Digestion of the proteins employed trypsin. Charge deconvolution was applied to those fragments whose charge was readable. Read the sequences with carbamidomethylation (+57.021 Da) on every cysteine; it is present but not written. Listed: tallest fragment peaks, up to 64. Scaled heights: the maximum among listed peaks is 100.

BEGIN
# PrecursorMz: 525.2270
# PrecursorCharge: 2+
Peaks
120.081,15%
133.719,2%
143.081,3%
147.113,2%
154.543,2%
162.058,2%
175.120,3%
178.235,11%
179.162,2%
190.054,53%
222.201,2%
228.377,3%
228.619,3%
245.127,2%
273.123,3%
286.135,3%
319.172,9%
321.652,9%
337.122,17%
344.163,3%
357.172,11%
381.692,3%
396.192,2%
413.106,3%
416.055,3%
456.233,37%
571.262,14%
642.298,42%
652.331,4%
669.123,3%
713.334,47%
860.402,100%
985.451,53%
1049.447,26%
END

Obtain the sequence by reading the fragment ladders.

The precursor, m/z 525.2270 with charge state 2+, has neutral mass 1048.439 Da.

y ladder, read from the C-terminal end, beginning with water plus a proton (19.018):
y1 175.120: +156.102 = R
y3 319.172: +144.052 = maybe G + S; order not shown
y4 456.233: +137.061 = H
y5 571.262: +115.029 = D
y6 642.298: +71.036 = A
y7 713.334: +71.036 = A
y8 860.402: +147.068 = F
Final y -> MH+: 189.04 = M(+15.99) with the terminal +42.01

Reading from the N-terminal end, the b series starts at a proton (1.007):
b1 190.054: +189.047 = M(+15.99) with the terminal +42.01
b2 337.122: +147.068 = F

From these steps alone: [Acetyl]-M[Oxidation]FAADH[gap 144.052]R.

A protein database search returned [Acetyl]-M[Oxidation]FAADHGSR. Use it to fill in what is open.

144.052 Da is GS, whose residues add up to 144.053.
Peptide mass: 1048.440 Da (calculated).

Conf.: 0.99
Explained peaks: y1 175.120 | y3 319.172 | y4 456.233 | y4++ 228.619 | y5 571.262 | y5++ 286.135 | y6 642.298 | y6++ 321.652 | y7 713.334 | y7++ 357.172 | y8 860.402 | b1 190.054 | b2 337.122 | y2-NH3 245.127 | b2-CH4SO 273.123 | b3-CH4SO 344.163 | a1 162.058 | precursor 1049.447 | int AA 143.081 | imm(F) 120.081